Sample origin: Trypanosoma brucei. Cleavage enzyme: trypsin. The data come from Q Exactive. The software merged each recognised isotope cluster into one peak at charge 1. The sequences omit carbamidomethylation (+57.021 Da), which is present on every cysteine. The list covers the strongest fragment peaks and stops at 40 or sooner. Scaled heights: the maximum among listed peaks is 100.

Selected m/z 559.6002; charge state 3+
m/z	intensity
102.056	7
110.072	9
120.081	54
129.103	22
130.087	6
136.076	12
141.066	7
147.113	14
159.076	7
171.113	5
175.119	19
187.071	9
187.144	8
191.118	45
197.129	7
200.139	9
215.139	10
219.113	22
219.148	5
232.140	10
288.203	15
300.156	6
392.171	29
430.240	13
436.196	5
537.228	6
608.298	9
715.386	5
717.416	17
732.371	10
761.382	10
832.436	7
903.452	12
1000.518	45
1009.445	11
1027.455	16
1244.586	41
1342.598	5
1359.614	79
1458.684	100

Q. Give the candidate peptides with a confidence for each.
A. AFVDEDGVEREPASR
Est. probability: 99%

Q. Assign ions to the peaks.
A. 175.119 -> y1; 430.240 -> y4; 715.386 -> y6; 1000.518 -> y9; 1244.586 -> y11; 1359.614 -> y12; 1458.684 -> y13; 219.113 -> b2; 1342.598 -> y12-NH3; 191.118 -> a2; 141.066 -> int. AS-H2O; 159.076 -> int. AS; 102.056 -> immonium E; 120.081 -> immonium F

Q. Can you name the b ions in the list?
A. b2.

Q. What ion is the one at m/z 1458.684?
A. It is y13 at m/z 1458.684: the last 13 residues (VDEDGVEREPASR), charge 1+.